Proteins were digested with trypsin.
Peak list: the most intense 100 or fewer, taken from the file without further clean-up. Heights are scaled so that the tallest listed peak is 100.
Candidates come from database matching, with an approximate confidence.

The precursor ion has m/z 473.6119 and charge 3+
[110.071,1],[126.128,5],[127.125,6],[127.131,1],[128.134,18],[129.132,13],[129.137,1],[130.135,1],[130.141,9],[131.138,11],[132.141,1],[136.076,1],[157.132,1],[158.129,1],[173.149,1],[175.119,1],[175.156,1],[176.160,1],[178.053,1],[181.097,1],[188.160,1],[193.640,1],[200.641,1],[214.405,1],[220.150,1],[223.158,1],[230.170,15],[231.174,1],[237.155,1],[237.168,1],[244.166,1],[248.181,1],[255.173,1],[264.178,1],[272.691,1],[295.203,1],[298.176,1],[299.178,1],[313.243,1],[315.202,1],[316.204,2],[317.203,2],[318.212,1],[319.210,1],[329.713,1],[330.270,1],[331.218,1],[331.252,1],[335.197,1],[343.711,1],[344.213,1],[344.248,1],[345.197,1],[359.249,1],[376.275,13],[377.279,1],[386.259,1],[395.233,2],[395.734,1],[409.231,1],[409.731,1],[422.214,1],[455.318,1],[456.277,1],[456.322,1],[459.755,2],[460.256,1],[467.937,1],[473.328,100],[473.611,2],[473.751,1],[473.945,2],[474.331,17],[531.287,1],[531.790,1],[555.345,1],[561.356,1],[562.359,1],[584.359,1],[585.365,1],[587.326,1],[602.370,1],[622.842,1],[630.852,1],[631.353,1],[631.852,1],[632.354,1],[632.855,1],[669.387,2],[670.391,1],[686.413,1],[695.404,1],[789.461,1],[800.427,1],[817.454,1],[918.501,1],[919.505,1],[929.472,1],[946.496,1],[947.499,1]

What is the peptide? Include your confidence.
[TMT6plex]-RSVNMEPK[TMT6plex], probability 99%

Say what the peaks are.
| m/z | ion |
|---|---|
| 128.134 | reporter |
| 230.170 | whole tag |
| 129.132 | reporter |
| 376.275 | y1 |
| 131.138 | reporter |
| 130.141 | reporter |
| 127.125 | reporter |
| 126.128 | reporter |
| 473.945 | p+++ M+1 |
| 473.611 | p+++ |
| 669.387 | b4-NH3 |
| 377.279 | y1 M+1 |
| 455.318 | y2-H2O |
| 343.711 | b4++ |
| 237.168 | y2++ |
| 231.174 | whole tag M+1 |
| 686.413 | b4 |
| 555.345 | b3-NH3 |
| 129.137 | reporter |
| 130.135 | reporter |
| 918.501 | a6 |
| 584.359 | y3-H2O |
| 670.391 | b4-NH3 M+1 |
| 127.131 | reporter |
| 409.231 | b5++ |
| 800.427 | b5-NH3 |
| 789.461 | a5 |
| 344.213 | b4++ M+1 |
| 467.937 | p-NH3+++ |
| 946.496 | b6 |
| 456.277 | b2-NH3 |
| 335.197 | b4-NH3++ |
| 359.249 | y1-NH3 |
| 919.505 | a6 M+1 |
| 132.141 | reporter M+1 |
| 237.155 | b2++ |
| 947.499 | b6 M+1 |
| 193.640 | b1++ |
| 817.454 | b5 |
| 929.472 | b6-NH3 |
| 602.370 | y3 |
| 409.731 | b5++ M+1 |
| 456.322 | y2-H2O M+1 |
| 585.365 | y3-H2O M+1 |